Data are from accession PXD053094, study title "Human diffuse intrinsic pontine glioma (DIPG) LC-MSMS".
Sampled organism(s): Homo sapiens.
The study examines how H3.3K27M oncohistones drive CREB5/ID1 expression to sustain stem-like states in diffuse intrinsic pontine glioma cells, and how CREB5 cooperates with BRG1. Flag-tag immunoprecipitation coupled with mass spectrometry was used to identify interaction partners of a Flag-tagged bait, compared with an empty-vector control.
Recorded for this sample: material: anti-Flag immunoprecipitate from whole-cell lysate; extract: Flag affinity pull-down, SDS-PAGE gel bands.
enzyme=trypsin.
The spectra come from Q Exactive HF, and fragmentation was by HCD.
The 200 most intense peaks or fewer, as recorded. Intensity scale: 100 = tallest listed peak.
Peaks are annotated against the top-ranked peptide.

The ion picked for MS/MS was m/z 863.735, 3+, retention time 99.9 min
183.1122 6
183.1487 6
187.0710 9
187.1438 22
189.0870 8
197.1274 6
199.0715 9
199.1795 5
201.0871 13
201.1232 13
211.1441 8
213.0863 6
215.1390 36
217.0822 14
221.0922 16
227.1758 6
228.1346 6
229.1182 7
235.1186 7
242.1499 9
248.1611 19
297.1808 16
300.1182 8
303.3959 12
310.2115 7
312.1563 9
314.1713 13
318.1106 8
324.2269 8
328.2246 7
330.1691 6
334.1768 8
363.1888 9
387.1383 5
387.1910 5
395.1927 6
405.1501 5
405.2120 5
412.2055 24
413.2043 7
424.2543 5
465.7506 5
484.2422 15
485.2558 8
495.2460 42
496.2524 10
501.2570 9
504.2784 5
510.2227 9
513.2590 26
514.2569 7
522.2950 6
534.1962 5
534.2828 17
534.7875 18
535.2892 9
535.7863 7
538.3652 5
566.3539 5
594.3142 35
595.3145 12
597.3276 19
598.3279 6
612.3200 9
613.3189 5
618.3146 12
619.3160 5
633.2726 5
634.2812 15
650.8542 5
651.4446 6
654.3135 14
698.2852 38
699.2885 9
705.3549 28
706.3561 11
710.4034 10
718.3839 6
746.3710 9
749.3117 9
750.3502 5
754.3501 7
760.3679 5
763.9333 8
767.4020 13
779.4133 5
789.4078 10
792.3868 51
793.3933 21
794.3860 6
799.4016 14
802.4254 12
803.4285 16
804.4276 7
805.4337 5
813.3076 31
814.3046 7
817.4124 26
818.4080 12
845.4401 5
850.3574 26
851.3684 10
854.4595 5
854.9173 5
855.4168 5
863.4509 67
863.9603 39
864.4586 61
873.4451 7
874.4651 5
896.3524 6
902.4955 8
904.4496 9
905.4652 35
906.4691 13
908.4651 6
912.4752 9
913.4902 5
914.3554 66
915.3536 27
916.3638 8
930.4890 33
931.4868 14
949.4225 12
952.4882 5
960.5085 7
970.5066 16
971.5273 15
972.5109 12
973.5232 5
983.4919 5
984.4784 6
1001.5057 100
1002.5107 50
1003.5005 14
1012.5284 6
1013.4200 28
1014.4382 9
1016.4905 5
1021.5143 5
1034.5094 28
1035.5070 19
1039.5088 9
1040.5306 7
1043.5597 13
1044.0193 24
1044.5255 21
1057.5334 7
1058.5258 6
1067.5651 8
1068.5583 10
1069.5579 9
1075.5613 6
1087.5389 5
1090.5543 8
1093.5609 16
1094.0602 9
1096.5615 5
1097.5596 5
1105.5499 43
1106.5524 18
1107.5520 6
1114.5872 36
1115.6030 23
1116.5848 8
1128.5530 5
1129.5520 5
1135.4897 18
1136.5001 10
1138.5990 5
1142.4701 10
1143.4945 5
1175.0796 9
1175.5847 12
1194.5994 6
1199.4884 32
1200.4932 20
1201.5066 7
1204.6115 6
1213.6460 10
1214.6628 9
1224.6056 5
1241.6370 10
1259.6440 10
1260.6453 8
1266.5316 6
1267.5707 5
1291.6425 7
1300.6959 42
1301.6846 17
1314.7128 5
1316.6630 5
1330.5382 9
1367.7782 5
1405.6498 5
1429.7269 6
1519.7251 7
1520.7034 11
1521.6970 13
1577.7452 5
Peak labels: 248.16 (y2+ +TK), 363.19 (y3+ +D), 510.22 (y4+ +M[+15.9949]), 698.29 (y6+ +GM), 813.31 (y7+ +D), 914.36 (y8+ +T), 1013.42 (y9+ +V), 1142.47 (y10+ +E), 1199.49 (y11+ +G), 1330.54 (y12+ +M), 221.09 (b2+ +YG), 334.18 (b3+ +L), 746.37 (b7+), 817.41 (b8+ +A), 930.49 (b9+ +I), 1043.56 (b10+ +L), 1259.64 (b12+ +SE), 749.31 (y7-CH4SO+), 850.36 (y8-CH4SO+), 896.35 (y8-H2O+), 1135.49 (y11-CH4SO+), 1266.53 (y12-CH4SO+), 799.40 (b8-H2O+), 912.48 (b9-H2O+), 1241.64 (b12-H2O+), 1429.73 (b14-H2O+), 902.50 (a9+), 300.12 (PDS internal), 318.11 (EMG internal), 413.20 (LPDS internal), 484.24 (PDSLA internal), 597.33 (PDSLAI internal), 598.33 (PDSLAI internal M+1), 699.29 (y6+ M+1), 814.30 (y7+ M+1), 851.37 (y8-CH4SO+ M+1), 915.35 (y8+ M+1), 916.36 (y8+ M+2), 931.49 (b9+ M+1), 1136.50 (y11-CH4SO+ M+1), 1200.49 (y11+ M+1), 1201.51 (y11+ M+2), 1260.65 (b12+ M+1)
Candidate: YGLPDSLAILSEMGEVTDGMM[+15.9949]DTK
Estimated probability: 95%
PTMs: oxidation on M21; Molecular formula: C109H177N25O41S3; Calculated mass: 2588.1696 Da; Backbone bonds with an ion: 16 of 23; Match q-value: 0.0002; Order not fixed by the main ion series: Y1-G2, P4-L7, S11-E12, G19-M20, T23-K24